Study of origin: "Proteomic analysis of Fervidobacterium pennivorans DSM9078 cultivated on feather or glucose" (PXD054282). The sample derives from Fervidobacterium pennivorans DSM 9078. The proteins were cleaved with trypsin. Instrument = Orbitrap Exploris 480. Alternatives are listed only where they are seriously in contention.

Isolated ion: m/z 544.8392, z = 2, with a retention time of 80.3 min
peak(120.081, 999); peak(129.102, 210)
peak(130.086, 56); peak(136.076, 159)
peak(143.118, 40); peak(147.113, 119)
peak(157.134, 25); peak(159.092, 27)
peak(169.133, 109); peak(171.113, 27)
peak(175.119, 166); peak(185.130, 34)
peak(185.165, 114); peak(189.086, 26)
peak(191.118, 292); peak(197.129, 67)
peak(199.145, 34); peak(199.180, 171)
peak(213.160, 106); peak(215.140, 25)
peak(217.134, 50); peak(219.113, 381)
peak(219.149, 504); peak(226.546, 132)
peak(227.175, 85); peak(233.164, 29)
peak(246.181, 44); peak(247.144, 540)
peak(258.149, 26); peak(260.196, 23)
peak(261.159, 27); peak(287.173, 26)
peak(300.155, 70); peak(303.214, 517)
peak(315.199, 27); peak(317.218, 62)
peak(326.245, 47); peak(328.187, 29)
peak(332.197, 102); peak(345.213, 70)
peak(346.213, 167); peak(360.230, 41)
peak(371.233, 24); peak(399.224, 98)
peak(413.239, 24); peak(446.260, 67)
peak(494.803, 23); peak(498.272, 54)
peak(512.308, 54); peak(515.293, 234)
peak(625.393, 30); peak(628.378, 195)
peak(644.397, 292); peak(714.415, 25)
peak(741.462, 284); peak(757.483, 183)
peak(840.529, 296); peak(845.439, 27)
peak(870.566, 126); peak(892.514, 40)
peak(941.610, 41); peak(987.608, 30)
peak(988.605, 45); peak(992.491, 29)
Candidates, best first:
* FALIVVEAVK - confident
Chemical formula: C53H89N11O13
Monoisotopic mass: 1087.6641 Da
Intensity explained: 40%
Cleavages seen: 8 of 9
Protein: AICAR transformylase/IMP cyclohydrolase PurH (Ferpe_1967, H9UES2)
Location: 200-209
Species: Fervidobacterium pennivorans
Observed mass: 1087.664 Da
Stretches of unproven order: none
Peak identities: immonium F at 120.081, y1-H2O+ at 129.102, y1-NH3+ at 130.086, y1+ at 147.113, a2+ at 191.118, b2+ at 219.113, y2+ at 246.181, int(VEA) at 300.155, y3+ at 317.218, int(LIV) at 326.245, int(VVE) at 328.187, b3+ at 332.197, int(VVEA) at 399.224, y4+ at 446.260, y6+ at 644.397, y7+ at 757.483, y8+ at 870.566, y9+ at 941.610